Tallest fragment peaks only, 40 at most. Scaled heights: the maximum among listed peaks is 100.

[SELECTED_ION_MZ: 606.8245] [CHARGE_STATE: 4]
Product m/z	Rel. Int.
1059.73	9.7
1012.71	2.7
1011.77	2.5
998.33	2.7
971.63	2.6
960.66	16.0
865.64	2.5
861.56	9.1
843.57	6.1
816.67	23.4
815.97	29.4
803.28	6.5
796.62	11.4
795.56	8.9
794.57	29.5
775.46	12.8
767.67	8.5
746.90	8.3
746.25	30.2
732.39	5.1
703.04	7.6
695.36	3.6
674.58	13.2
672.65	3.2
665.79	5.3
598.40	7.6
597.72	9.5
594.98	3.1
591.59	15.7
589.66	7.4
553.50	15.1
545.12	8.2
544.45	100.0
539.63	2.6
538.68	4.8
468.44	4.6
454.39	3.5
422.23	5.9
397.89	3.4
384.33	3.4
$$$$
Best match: TSIQHAGVPWEIGLAETHQTLK[Label:13C(6)15N(2)] (prob. 0.90)
Modified residues: a heavy SILAC label on K22
Molecular formula: C102[13C]6H170N28[15N]2O33
Monoisotopic mass: 2423.2689 Da
Precursor mass error: +0.0 ppm
Intensity explained: 58%
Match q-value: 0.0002
From protein: Glutamate synthase, large subunit (gltB, A0A0H3KEH4)
Position in protein: 1033-1054
Precursor neutral mass: 2423.269 Da
Annotated peaks:
b8 2+ 397.89
y8 2+ 468.44
y14 3+ 544.45
y10 2+ 553.50
y12 2+ 674.58
b7 695.36
y20 3+ 746.25
y13 2+ 767.67
y21 3+ 775.46
b8 794.57
b8 isotope 795.56
y14 2+ 815.97
y15 2+ 865.64
y18 2+ 998.33

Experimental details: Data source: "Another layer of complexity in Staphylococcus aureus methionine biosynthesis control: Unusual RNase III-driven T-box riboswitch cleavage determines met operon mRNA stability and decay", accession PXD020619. The sample is from Staphylococcus aureus subsp. aureus str. Newman. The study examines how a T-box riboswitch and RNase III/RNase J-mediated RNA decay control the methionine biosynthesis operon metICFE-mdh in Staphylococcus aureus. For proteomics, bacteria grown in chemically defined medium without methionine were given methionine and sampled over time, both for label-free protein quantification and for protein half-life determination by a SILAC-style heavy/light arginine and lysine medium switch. Sample details: strain: Newman; material: cells; medium: chemically defined medium without methionine; treatment: methionine addition after methionine deprivation; dose: 10 mM methionine. The digest was prepared with trypsin. Fragments were measured at unit resolution, so match them within 0.5 m/z.